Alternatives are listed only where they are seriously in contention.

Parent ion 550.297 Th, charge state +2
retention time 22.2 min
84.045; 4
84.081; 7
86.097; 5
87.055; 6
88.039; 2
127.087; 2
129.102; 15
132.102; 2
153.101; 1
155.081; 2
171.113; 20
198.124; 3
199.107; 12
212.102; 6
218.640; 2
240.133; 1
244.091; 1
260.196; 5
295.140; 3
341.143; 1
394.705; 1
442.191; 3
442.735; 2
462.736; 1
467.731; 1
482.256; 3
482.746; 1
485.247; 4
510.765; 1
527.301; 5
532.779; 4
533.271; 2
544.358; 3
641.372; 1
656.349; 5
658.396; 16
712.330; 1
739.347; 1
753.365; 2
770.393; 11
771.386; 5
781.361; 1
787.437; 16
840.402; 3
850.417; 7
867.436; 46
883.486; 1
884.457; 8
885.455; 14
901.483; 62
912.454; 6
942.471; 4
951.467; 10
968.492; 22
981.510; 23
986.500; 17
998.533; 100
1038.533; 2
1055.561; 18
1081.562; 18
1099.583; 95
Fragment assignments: y1+ +L (132.10), y2+ +K (260.20), y4+ +RQ (544.36), y5+ +N (658.40), y6+ +E (787.44), y7+ +N (901.48), y8+ +P (998.53), b2+ +TP (199.11), b4+ +NE (442.19), b6+ +NR (712.33), b7+ +Q (840.40), b8+ +K (968.49), y5-NH3+ (641.37), y7-H2O+ (883.49), y7-NH3+ (884.46), y7-NH3++ (442.74), y8-NH3+ (981.51), b3-H2O+ (295.14), b8-NH3+ (951.47), a2+ (171.11), p+ (1099.58), int PN (212.10), int NE (244.09), int PNE (341.14), int NRQK (527.30), int PNENRQ (739.35), immonium E-H2O (84.05), immonium K-NH3 (84.08), immonium L/I (86.10), immonium N (87.06)
Peptide candidates:
1. TPNENRQKL (confidence 99%)
Elemental formula: C45H78N16O16
Calculated monoisotopic mass: 1098.5782 Da
Matched intensity: 69%
Backbone bonds with an ion: 8 of 8
Organism: Homo sapiens

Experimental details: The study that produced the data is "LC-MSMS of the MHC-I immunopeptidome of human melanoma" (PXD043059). Species of origin: Homo sapiens. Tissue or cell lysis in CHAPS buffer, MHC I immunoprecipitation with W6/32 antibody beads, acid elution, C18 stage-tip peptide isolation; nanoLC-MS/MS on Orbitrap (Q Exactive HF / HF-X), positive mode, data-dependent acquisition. Conditions of this sample: extract: MHC class I immunoprecipitated peptides. Protease: none.